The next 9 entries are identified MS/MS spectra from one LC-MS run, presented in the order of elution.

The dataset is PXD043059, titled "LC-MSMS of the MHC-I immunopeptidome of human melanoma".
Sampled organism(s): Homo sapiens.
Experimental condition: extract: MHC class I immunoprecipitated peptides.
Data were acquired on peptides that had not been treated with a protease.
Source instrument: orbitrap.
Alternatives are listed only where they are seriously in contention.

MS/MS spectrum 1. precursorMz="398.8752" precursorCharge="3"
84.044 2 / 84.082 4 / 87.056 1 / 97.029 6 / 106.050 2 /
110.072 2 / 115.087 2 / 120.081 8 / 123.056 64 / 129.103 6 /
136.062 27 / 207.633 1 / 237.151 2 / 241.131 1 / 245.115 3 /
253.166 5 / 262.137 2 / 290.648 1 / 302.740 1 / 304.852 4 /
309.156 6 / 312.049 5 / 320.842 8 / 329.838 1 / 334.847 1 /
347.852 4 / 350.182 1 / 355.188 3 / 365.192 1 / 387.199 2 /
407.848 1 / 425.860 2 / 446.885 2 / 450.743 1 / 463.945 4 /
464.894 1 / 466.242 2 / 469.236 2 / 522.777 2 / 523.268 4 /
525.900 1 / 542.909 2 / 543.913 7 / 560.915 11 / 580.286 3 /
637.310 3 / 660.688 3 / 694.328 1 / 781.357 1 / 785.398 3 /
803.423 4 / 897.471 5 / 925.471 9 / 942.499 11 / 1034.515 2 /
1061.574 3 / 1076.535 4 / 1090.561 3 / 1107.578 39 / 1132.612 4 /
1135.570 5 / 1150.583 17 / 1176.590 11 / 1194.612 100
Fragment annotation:
1194.612 parent
942.499 b10
925.471 b10-NH3
120.081 Imm-F
1076.535 y11-NH3
523.268 y5
580.286 y6
637.310 y7
262.137 y5 2+
469.236 y10 2+
466.242 y4
106.050 y1
694.328 y8
290.648 y6 2+
365.192 b8 2+
207.633 b3 2+
241.131 b2-NH3
781.357 y9
Peptide call: TRRSGGGGGRFS
Assignment confidence: 90%
Close rivals: none found

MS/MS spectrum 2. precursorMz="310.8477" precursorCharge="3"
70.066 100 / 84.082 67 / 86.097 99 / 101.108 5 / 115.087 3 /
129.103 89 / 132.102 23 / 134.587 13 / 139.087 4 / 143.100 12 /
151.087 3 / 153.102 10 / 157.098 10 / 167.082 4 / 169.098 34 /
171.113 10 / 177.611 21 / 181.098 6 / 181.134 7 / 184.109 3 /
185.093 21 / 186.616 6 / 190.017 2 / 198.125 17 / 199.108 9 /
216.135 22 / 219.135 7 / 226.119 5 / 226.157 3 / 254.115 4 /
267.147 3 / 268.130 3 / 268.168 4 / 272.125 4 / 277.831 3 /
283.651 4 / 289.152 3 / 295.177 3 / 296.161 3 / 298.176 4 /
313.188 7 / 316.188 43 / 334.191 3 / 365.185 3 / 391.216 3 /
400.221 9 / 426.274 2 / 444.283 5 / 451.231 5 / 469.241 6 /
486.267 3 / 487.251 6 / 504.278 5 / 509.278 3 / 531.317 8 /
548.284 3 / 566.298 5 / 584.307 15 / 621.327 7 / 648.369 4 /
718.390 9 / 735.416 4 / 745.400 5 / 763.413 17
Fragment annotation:
70.066 Imm-P
86.097 Imm-L/I
84.082 Imm-K-NH3
316.188 y3
132.102 y1
216.135 b2
185.093 internal-SP
198.125 b2-H2O
584.307 internal-PSSKPS
157.098 b3 2+
199.108 b2-NH3
400.221 b4
531.317 y5
219.135 y2
313.188 b3
469.241 b5-H2O
487.251 b5
444.283 y4
101.108 a1
167.082 internal-SP-H2O
298.176 y3-H2O
254.115 internal-SPS-H2O
272.125 internal-SPS
295.177 b3-H2O
391.216 b8-H2O 2+
296.161 b3-NH3
226.157 internal-KP
426.274 y4-H2O
Peptide call: KSPSSKPSL
Assignment confidence: 99%
Close rivals: none found

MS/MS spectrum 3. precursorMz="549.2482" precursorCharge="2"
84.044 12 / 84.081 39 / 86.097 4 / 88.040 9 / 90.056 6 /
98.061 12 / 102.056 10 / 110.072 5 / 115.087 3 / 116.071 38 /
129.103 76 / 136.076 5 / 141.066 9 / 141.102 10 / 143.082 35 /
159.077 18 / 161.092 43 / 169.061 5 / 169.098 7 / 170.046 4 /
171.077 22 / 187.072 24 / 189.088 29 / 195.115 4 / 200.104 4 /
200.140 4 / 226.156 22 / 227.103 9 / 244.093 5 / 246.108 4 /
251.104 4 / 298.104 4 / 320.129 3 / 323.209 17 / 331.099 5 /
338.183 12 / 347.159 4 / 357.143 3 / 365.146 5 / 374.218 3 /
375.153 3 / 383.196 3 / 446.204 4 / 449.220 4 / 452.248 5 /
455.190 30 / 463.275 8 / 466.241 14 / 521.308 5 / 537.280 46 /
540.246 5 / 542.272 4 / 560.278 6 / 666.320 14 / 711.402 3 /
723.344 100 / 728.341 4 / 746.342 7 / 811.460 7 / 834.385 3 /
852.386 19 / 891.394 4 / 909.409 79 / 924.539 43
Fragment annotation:
723.344 y6
909.409 y8
537.280 y4
161.092 a2
189.088 b2
187.072 internal-GE
171.077 b2-H2O
852.386 y7
159.077 internal-TG
666.320 y5
466.241 y3
338.183 y2
84.044 Imm-E-H2O
102.056 Imm-E
141.066 internal-TG-H2O
169.061 internal-GE-H2O
136.076 Imm-Y
244.093 internal-GEG
540.246 parent-H2O 2+
200.104 internal-AQ
449.220 y3-NH3
891.394 y8-H2O
246.108 b3
347.159 a4
446.204 y8-H2O 2+
375.153 b4
357.143 b4-H2O
Peptide call: STGEGEAQRY
Assignment confidence: 99%
Close rivals: none found

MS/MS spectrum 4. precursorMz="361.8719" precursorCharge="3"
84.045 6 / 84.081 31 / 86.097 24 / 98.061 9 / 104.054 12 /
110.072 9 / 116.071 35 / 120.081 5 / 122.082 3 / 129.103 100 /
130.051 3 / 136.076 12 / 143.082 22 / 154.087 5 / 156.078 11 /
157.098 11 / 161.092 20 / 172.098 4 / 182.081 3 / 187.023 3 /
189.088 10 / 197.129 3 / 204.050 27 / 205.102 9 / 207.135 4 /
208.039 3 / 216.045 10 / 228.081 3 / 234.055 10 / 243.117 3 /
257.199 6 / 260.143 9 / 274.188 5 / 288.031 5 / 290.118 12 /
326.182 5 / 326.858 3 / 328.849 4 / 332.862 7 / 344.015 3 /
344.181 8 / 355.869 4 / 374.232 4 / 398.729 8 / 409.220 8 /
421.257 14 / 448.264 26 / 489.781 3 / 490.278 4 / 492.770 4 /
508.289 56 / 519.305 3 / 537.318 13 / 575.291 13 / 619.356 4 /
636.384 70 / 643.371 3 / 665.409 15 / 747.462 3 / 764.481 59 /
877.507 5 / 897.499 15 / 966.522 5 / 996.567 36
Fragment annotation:
636.384 y5
764.481 y6
508.289 y4
996.567 y8
84.081 Imm-K-NH3
448.264 y7 2+
161.092 a2
421.257 y3
104.054 Imm-M
189.088 b2
260.143 internal-MK
332.862 y8 3+
257.199 internal-KK
877.507 y7-H2O
966.522 b8
274.188 y2
120.081 Imm-F
490.278 y4-H2O
374.232 y6-NH3 2+
619.356 y5-NH3
355.869 parent-H2O 3+
489.781 y8-H2O 2+
519.305 internal-KSFR
Peptide call: STMKKSFRV
Assignment confidence: 99%
Close rivals: none found

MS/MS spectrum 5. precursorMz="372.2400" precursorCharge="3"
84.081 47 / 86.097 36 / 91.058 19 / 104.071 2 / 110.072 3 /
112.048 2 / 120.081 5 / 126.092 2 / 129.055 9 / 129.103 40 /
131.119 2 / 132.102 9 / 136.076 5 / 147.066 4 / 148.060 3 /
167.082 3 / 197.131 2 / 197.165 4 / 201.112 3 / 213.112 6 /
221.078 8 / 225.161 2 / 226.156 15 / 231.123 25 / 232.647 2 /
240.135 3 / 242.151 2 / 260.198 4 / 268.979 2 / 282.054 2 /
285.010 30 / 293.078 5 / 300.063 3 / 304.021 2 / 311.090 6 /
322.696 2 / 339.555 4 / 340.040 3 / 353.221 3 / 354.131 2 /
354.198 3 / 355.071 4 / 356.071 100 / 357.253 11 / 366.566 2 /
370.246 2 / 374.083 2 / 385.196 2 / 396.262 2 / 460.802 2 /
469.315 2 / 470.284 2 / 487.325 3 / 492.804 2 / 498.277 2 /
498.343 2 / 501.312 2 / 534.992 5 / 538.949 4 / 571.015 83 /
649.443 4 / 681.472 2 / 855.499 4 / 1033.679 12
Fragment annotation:
84.081 Imm-K-NH3
86.097 Imm-L/I
357.253 y3
132.102 y1
260.198 y2
353.221 b3-NH3
366.566 parent-NH3 3+
498.343 b4
370.246 b3
225.161 b2-NH3
681.472 y6-CH4SO
Peptide call: KLQKM(ox)LPKL
Assignment confidence: 90%
Close rivals: none found

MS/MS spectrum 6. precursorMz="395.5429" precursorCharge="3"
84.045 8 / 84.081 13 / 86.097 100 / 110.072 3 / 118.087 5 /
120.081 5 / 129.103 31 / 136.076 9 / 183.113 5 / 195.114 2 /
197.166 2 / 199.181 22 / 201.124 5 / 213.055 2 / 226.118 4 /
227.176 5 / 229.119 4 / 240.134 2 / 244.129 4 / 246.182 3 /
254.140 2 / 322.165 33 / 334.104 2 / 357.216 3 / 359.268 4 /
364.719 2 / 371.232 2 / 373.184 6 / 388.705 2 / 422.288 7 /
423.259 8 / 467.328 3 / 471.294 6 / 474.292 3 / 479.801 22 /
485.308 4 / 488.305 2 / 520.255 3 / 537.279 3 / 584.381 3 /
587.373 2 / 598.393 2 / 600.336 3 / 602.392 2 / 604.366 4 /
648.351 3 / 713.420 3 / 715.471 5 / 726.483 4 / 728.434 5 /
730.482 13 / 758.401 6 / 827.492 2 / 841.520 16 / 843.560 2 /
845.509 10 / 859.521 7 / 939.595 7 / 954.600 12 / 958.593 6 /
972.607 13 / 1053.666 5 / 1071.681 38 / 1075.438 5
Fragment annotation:
84.081 Imm-K-NH3
136.076 Imm-Y
84.045 Imm-Q-NH3
758.401 b6-H2O
373.184 b3
118.087 y1
120.081 Imm-F
229.119 y2-NH3
648.351 b5
520.255 b4
388.705 b6 2+
Peptide call: RTDFKQYQV
Assignment confidence: 90%
Close rivals: none found

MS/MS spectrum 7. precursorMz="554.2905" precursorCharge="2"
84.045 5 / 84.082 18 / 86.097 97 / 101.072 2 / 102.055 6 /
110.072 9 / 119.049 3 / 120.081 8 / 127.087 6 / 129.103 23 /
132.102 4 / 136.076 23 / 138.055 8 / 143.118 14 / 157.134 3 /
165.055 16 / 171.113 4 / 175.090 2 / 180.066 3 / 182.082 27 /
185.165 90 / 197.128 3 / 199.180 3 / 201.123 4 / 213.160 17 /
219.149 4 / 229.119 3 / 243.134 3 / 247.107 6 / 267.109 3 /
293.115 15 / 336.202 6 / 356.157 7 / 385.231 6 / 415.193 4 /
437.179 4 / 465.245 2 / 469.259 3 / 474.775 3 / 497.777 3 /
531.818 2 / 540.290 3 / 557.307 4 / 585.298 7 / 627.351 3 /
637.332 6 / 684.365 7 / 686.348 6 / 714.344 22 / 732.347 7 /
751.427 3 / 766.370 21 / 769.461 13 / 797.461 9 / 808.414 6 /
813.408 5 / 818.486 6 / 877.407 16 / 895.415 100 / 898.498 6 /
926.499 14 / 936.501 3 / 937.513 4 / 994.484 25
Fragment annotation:
895.415 y7
86.097 Imm-L/I
185.165 a2
182.082 y1
994.484 y8
136.076 Imm-Y
766.370 y6
213.160 b2
877.407 y7-H2O
293.115 y2-H2O
143.118 internal-GL-CO
926.499 b8
769.461 a7
797.461 b7
684.365 b6
898.498 a8
637.332 y5
102.055 Imm-E
84.045 Imm-E-H2O
171.113 internal-GL
415.193 internal-EER
201.123 internal-VE-CO
627.351 b5
243.134 internal-LE
229.119 internal-VE
Peptide call: LVEERGLEY
Assignment confidence: 99%
Close rivals: none found

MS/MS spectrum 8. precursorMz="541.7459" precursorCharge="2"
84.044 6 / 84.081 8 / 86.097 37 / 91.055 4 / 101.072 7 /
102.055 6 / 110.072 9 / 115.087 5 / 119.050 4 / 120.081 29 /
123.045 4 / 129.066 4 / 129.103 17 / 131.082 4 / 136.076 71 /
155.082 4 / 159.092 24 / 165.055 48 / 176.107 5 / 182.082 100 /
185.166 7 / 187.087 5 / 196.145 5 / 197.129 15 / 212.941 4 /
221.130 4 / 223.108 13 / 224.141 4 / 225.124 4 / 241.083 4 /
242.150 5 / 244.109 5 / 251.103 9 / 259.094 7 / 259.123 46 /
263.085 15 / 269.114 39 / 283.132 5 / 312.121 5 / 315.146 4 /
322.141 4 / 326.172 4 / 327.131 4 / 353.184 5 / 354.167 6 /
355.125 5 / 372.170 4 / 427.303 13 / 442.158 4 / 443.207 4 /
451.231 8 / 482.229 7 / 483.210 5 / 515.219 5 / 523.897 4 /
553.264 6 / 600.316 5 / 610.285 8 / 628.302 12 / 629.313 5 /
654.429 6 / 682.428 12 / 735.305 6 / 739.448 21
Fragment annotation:
182.082 y1
136.076 Imm-Y
269.114 y2
86.097 Imm-L/I
159.092 Imm-W
628.302 b6
251.103 y2-H2O
610.285 b6-H2O
101.072 a1
482.229 b4-H2O
259.094 internal-EE
84.044 Imm-E-H2O
102.055 Imm-E
553.264 b5-H2O
354.167 b3-NH3
483.210 b4-NH3
242.150 b2
353.184 b3-H2O
244.109 internal-GW
224.141 b2-H2O
225.124 b2-NH3
241.083 internal-EE-H2O
315.146 internal-AGW
129.066 internal-AG
Peptide call: QIEEAGWSY
Assignment confidence: 99%
Close rivals: none found

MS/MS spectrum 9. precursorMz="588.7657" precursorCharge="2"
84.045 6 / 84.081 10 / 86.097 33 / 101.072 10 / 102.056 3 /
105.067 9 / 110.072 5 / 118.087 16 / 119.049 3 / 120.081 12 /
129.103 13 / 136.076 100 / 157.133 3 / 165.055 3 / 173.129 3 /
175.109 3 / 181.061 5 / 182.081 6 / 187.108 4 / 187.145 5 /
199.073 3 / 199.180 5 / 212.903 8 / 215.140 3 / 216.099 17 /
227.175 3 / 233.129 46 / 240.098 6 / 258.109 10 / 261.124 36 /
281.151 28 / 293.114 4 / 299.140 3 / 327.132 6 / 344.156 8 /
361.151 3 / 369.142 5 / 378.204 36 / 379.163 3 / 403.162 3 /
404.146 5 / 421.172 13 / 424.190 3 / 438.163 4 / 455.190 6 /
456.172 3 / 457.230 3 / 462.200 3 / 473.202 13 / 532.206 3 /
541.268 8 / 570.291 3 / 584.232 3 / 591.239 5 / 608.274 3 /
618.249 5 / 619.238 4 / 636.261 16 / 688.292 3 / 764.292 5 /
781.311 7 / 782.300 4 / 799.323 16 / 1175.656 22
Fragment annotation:
136.076 Imm-Y
233.129 internal-YP-CO
378.204 y3
261.124 internal-YP
281.151 y2
216.099 b2
799.323 b6
118.087 y1
636.261 b5
473.202 b4
421.172 internal-QEY
101.072 Imm-Q
258.109 internal-QE
344.156 b3
541.268 y4
781.311 b6-H2O
84.045 Imm-E-H2O
327.132 b3-NH3
240.098 internal-QE-H2O
455.190 b4-H2O
618.249 b5-H2O
293.114 internal-EY
782.300 b6-NH3
619.238 b5-NH3
403.162 internal-QEY-H2O
608.274 a5
199.073 b2-NH3
456.172 b4-NH3
102.056 Imm-E
424.190 internal-YYP
Peptide call: SQQEYYPYV
Assignment confidence: 99%
Close rivals: none found